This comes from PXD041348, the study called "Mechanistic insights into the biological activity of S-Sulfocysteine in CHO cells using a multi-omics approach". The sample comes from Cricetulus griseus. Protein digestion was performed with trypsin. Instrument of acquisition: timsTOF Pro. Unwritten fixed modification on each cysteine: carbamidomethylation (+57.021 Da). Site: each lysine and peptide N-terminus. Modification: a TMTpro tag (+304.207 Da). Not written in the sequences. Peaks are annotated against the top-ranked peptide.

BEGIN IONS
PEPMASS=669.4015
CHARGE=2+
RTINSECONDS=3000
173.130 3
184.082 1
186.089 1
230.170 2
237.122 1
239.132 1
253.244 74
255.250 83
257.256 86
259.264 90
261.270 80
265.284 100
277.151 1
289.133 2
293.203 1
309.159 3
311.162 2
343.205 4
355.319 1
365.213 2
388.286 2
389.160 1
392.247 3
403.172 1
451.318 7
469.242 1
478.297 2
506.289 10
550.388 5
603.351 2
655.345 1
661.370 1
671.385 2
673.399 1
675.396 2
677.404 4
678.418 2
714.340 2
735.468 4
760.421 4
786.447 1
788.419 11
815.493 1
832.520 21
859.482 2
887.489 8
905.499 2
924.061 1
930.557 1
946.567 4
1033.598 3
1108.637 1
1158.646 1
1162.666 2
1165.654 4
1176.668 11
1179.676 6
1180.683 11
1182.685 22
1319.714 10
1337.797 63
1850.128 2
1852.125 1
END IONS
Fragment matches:
- b_1, 392.25
- y_1, 451.32
- a_2, 478.30
- b_2, 506.29
- y_2, 550.39
- y_4, 735.47
- b_5, 788.42
- y_5-NH3, 815.49
- y_5, 832.52
- b_6, 887.49
- y_6, 946.57
- prec, 1337.80
Likeliest peptide: SNPGQVK 0.90
Chemical formula: C46[13C]14H102N12[15N]4O17
Theoretical neutral mass: 1336.7960 Da
Precursor mass error: -5.6 ppm
Protein: Aldo-keto reductase family 1 member A1 (AKR1A1, O70473)
Species: Cricetulus griseus